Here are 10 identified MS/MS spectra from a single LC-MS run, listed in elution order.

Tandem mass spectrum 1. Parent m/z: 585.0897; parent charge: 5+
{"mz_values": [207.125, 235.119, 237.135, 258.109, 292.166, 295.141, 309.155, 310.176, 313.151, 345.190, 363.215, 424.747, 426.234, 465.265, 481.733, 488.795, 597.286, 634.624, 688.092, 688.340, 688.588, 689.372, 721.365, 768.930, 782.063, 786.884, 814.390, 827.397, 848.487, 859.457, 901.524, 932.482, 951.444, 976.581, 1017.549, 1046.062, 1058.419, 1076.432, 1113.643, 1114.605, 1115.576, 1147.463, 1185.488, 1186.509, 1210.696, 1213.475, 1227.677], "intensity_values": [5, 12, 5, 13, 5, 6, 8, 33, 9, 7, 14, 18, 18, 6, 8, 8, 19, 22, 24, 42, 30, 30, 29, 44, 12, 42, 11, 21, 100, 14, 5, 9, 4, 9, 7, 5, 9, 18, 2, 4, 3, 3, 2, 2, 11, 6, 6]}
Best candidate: TASSTMDHSTTQHPTQPHKPSQLIYK
Probability: 0.90
Intensity explained: 43%
Backbone bonds with an ion: 7 of 25
Annotated peaks: 310.176 (y2 +YK); 848.487 (y7); 424.747 (y7++); 976.581 (y8 +K); 488.795 (y8++); 1113.643 (y9 +H); 1210.696 (y10 +P); 768.930 (y13++ +PTQ); 1046.062 (y18++); 292.166 (y2-H2O); 295.141 (internal-PSQ-H2O); 313.151 (internal-PSQ); 363.215 (internal-PHK); 426.234 (internal-PSQL); 689.372 (internal-PTQPHK)

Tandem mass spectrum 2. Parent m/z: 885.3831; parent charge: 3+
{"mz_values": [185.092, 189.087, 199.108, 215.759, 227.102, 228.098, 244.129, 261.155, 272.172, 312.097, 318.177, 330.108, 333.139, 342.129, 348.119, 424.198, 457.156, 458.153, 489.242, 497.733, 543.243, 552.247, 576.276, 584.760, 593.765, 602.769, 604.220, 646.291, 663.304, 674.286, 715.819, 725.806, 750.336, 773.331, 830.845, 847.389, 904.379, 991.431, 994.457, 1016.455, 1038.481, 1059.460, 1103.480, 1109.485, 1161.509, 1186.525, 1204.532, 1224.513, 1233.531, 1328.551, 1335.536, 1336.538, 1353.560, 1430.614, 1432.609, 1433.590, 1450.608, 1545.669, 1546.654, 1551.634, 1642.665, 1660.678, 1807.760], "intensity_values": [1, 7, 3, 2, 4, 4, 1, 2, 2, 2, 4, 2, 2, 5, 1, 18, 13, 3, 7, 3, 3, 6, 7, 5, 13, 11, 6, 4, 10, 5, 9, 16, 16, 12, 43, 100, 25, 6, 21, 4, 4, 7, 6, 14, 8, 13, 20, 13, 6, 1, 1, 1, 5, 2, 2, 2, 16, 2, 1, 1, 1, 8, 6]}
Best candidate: TSGSGFHREGSTPEDDFPSSSGNGNK
Probability: 0.99
Intensity explained: 93%
Backbone bonds with an ion: 18 of 25
Protein's organism: Mus musculus
Annotated peaks: 261.155 (y2 +NK); 318.177 (y3 +G); 489.242 (y5 +GN); 576.276 (y6 +S); 663.304 (y7 +S); 750.336 (y8 +S); 847.389 (y9 +P); 424.198 (y9++); 994.457 (y10 +F); 497.733 (y10++); 1109.485 (y11 +D); 1224.513 (y12 +D); 1353.560 (y13 +E); 1450.608 (y14 +P); 725.806 (y14++); 1059.460 (y20++); 1161.509 (y22++ +GF); 1233.531 (y24++ +GS); 189.087 (b2 +TS); 333.139 (b4 +GS); 674.286 (b7 +GFH); 1016.455 (b10 +REG); 1103.480 (b11 +S); 552.247 (b11++); 1204.532 (b12 +T); 602.769 (b12++); 715.819 (b14++ +PE); 773.331 (b15++ +D); 1660.678 (b16 +D); 830.845 (b16++); 1807.760 (b17 +F); 904.379 (b17++); 244.129 (y2-NH3); 1335.536 (y13-H2O); 1336.538 (y13-NH3); 1433.590 (y14-NH3); 228.098 (b3-H2O); 543.243 (b11-H2O++); 1186.525 (b12-H2O); 593.765 (b12-H2O++); 1642.665 (b16-H2O); 646.291 (a7); 185.092 (internal-PS); 199.108 (internal-TP); 227.102 (internal-PE); 342.129 (internal-PED); 457.156 (internal-PEDD); 604.220 (internal-PEDDF)

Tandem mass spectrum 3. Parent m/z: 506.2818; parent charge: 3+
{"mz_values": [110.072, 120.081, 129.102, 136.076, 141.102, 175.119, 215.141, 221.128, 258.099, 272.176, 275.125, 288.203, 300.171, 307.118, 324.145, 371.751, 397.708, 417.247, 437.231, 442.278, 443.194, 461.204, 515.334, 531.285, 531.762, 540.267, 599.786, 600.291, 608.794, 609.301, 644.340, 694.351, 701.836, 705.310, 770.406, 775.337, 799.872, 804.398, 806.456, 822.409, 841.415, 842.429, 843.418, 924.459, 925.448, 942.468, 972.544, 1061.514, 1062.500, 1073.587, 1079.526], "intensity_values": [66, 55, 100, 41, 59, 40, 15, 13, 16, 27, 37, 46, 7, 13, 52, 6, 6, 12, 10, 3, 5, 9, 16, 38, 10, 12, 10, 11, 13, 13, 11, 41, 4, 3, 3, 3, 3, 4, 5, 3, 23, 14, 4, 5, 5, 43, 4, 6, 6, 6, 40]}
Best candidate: TKDVTDDVKNIIR
Probability: 0.90
Intensity explained: 13%
Backbone bonds with an ion: 7 of 12
Protein's organism: Mus musculus
Annotated peaks: 175.119 (y1 +R); 288.203 (y2 +I); 515.334 (y4 +NI); 371.751 (y6++ +VK); 972.544 (y8 +DD); 1073.587 (y9 +T); 644.340 (y11++ +DV); 775.337 (b7)

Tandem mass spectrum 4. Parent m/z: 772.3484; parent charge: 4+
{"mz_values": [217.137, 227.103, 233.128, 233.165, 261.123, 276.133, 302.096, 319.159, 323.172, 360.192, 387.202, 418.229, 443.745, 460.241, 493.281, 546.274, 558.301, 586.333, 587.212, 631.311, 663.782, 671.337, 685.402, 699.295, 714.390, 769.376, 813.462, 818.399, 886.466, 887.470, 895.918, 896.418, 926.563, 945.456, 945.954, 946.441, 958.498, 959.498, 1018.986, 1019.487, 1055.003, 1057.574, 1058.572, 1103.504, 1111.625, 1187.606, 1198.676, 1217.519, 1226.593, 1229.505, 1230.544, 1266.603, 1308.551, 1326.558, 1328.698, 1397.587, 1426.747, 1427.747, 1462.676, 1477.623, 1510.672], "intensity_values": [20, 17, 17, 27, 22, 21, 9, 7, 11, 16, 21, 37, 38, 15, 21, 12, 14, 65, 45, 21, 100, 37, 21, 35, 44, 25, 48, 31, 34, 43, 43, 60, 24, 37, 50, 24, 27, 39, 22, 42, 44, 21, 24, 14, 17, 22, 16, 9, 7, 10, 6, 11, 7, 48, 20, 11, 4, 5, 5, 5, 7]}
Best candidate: MLESGLPEMNDPYVLAPGDDDDHQKDGK
Probability: 0.90
Intensity explained: 18%
Backbone bonds with an ion: 8 of 27
Protein's organism: Mus musculus
Annotated peaks: 319.159 (y3 +DGK); 1229.505 (y11); 1326.558 (y12 +P); 663.782 (y12++); 1397.587 (y13 +A); 699.295 (y13++); 1510.672 (y14 +L); 631.311 (b6); 1217.519 (b11); 1477.623 (b13 +PY); 1308.551 (y12-H2O); 217.137 (a2)

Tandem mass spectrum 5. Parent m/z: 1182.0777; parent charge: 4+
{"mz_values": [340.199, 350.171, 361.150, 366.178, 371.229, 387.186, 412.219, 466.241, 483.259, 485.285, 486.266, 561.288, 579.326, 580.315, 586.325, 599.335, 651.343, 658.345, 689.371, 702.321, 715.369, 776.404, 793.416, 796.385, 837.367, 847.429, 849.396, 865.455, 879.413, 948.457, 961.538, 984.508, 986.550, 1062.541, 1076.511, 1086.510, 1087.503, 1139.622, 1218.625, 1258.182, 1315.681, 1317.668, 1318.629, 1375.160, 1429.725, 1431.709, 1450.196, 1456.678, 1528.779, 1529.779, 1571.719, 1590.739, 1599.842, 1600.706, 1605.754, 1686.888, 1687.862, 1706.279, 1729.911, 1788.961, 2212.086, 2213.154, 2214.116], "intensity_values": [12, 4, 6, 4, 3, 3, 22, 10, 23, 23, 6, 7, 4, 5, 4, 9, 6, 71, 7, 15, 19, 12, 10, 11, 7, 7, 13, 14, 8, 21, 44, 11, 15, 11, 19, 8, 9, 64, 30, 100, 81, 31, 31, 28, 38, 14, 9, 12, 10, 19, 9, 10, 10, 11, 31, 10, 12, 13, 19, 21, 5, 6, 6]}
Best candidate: TFTSQHFVQTPNKPDVTNENVFCIYQSAVNPPHYELIYQR
Probability: 0.90
Intensity explained: 37%
Backbone bonds with an ion: 17 of 39
Protein's organism: Mus musculus
Annotated peaks: 466.241 (y3 +YQR); 579.326 (y4 +I); 984.508 (y7 +YEL); 561.288 (y8++ +H); 1218.625 (y9 +P); 1315.681 (y10 +P); 658.345 (y10++); 1429.725 (y11 +N); 715.369 (y11++); 1528.779 (y12 +V); 1599.842 (y13 +A); 1686.888 (y14 +S); 350.171 (b3 +TFT); 702.321 (b6 +SQH); 849.396 (b7 +F); 948.457 (b8 +V); 1076.511 (b9 +Q); 1086.510 (b19++); 2212.086 (b38++); 1590.739 (b28-NH3++); 340.199 (internal-PNK); 651.343 (internal-PNKPDV)

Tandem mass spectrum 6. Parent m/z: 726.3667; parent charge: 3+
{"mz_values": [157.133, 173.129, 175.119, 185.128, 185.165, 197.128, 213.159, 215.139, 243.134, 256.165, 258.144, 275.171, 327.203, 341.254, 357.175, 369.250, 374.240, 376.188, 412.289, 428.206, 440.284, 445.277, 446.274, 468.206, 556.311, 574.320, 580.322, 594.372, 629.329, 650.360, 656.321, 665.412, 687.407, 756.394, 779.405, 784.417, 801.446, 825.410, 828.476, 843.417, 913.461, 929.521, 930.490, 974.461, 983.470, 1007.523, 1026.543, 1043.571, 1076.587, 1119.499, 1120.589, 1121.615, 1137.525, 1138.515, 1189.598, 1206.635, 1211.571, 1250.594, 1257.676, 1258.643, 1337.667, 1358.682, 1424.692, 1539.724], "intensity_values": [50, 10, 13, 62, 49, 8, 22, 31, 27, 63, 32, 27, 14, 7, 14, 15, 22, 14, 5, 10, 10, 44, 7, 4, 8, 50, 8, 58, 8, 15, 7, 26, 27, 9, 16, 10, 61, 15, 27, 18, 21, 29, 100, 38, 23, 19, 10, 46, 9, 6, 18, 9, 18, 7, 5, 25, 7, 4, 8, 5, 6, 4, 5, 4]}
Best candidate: VLENFDTTHLEVEGFASLR
Probability: 0.99
Intensity explained: 16%
Backbone bonds with an ion: 9 of 18
Protein's organism: Mus musculus
Annotated peaks: 175.119 (y1 +R); 446.274 (y4 +ASL); 650.360 (y6 +GF); 779.405 (y7 +E); 1007.523 (y9 +EV); 1120.589 (y10 +L); 1257.676 (y11 +H); 629.329 (y11++); 1358.682 (y12 +T); 213.159 (b2 +VL); 974.461 (y17-NH3++); 185.165 (a2)

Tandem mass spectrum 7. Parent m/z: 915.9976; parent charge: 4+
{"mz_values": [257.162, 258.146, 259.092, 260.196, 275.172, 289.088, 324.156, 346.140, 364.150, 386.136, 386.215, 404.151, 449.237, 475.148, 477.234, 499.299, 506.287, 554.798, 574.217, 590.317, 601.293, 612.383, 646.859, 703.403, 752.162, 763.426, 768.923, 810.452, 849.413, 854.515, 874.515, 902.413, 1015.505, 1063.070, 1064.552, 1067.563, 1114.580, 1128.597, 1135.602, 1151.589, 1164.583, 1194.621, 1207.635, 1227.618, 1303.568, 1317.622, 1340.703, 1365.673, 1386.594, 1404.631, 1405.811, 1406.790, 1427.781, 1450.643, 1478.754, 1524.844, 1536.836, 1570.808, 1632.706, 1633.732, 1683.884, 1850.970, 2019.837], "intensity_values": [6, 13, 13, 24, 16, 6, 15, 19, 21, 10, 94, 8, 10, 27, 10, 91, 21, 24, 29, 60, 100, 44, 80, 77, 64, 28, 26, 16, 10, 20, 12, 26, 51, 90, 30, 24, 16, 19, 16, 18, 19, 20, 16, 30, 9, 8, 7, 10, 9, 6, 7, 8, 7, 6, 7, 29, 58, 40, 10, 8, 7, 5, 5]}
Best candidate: FSEIPQRLHALLMPPEPIIINHVISVDPNDQK
Probability: 0.90
Intensity explained: 47%
Backbone bonds with an ion: 14 of 31
Protein's organism: Mus musculus
Annotated peaks: 275.172 (y2 +QK); 601.293 (y5 +PND); 902.413 (y8 +SVD); 1015.505 (y9 +I); 1114.580 (y10 +V); 1365.673 (y12 +NH); 1478.754 (y13 +I); 1063.070 (y19++); 1128.597 (y20++ +M); 364.150 (b3 +FSE); 477.234 (b4 +I); 554.798 (b9++); 590.317 (b10++ +A); 646.859 (b11++ +L); 1405.811 (b12 +L); 703.403 (b12++); 1536.836 (b13 +M); 768.923 (b13++); 257.162 (y2-H2O); 258.146 (y2-NH3); 346.140 (b3-H2O); 449.237 (a4); 324.156 (internal-PPE)

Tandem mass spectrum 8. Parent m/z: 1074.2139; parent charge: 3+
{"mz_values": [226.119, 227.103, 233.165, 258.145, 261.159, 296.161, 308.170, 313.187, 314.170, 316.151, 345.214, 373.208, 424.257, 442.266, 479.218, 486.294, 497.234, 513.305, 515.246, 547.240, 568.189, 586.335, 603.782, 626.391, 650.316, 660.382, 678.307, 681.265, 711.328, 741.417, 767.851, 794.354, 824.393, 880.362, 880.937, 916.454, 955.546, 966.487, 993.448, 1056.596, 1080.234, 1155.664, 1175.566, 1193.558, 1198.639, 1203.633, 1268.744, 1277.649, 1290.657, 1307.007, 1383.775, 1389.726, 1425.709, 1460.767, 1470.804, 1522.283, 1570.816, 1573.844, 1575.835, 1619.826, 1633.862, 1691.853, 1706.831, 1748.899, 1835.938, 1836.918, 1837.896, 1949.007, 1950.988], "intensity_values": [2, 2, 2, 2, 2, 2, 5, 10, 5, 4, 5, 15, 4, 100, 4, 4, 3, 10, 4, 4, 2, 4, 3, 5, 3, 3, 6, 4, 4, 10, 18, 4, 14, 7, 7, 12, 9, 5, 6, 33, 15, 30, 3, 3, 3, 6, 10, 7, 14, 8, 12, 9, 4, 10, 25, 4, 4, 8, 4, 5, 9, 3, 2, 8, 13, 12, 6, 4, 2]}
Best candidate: IGHTGMETEHIVDNILAVSEMLSEKLPEK
Probability: 0.90
Intensity explained: 23%
Backbone bonds with an ion: 11 of 28
Protein's organism: Mus musculus
Annotated peaks: 373.208 (y3 +PEK); 486.294 (y4 +L); 1203.633 (y10); 1290.657 (y11 +S); 1389.726 (y12 +V); 1460.767 (y13 +A); 1573.844 (y14 +L); 308.170 (b3 +IGH); 547.240 (b10++); 603.782 (b11++ +I); 767.851 (b14++ +VDN); 824.393 (b15++ +I); 880.937 (b16++ +L); 916.454 (b17++ +A); 258.145 (y2-H2O); 316.151 (internal-VSE)

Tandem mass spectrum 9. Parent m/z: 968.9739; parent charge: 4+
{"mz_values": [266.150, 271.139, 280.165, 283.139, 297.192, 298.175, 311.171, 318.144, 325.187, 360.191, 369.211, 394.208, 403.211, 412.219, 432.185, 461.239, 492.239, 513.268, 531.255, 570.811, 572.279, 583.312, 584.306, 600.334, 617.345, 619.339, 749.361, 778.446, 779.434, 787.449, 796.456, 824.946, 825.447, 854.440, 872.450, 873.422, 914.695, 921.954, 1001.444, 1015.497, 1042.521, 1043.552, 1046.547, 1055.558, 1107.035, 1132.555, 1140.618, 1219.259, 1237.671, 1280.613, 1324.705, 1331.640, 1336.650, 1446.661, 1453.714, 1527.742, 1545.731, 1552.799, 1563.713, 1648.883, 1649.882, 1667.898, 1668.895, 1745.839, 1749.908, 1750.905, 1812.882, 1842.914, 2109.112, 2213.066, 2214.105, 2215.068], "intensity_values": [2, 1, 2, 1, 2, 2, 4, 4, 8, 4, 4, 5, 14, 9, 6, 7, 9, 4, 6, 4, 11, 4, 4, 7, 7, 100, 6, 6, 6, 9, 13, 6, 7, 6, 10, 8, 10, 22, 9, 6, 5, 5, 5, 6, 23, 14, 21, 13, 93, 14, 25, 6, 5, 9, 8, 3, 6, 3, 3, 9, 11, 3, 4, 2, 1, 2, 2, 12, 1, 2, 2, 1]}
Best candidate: AFPYGNVAFPHLTSSAPSWPSLVDTTKQWDYYAR
Probability: 0.90
Intensity explained: 20%
Backbone bonds with an ion: 12 of 33
Protein's organism: Mus musculus
Annotated peaks: 572.279 (y4); 1001.444 (y7 +QWD); 1331.640 (y10 +TTK); 1446.661 (y11 +D); 1545.731 (y12 +V); 1745.839 (y14 +SL); 873.422 (y14++); 1842.914 (y15 +P); 921.954 (y15++); 2213.066 (y18 +PSW); 1107.035 (y18++); 1336.650 (y23++); 1453.714 (y25++ +PH); 749.361 (b7); 2215.068 (b21); 1527.742 (y12-H2O)

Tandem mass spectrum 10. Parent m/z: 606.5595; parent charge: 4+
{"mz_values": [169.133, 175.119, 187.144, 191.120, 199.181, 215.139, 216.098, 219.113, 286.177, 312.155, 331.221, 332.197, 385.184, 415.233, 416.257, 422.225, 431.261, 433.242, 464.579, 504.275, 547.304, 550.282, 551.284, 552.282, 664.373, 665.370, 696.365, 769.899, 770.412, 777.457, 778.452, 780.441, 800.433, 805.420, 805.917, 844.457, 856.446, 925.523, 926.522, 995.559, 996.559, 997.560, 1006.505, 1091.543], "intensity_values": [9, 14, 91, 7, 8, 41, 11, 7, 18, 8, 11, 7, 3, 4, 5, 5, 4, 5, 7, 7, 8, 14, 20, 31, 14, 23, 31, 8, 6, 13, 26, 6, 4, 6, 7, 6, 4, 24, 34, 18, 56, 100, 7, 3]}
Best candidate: SQPVDSSLAFPWTFPFGIDRR
Probability: 0.90
Intensity explained: 15%
Backbone bonds with an ion: 8 of 20
Protein's organism: Mus musculus
Annotated peaks: 175.119 (y1 +R); 331.221 (y2 +R); 504.275 (y8++); 696.365 (y11++ +PWT); 464.579 (y11+++); 769.899 (y12++ +F); 805.420 (y13++ +A); 1006.505 (y17++); 216.098 (b2 +SQ); 422.225 (y7-NH3++); 805.917 (y13++ isotope)

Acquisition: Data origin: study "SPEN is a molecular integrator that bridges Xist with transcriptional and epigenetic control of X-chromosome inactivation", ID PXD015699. Derived from Mus musculus. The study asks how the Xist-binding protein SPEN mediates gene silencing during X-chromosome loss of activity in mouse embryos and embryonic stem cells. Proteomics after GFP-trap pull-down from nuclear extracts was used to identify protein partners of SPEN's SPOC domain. Sample conditions: material: nuclear extract; extract: GFP-trap immunoprecipitate. The proteins were cleaved with trypsin. Spectra from Q Exactive HF-X, fragmentation method HCD.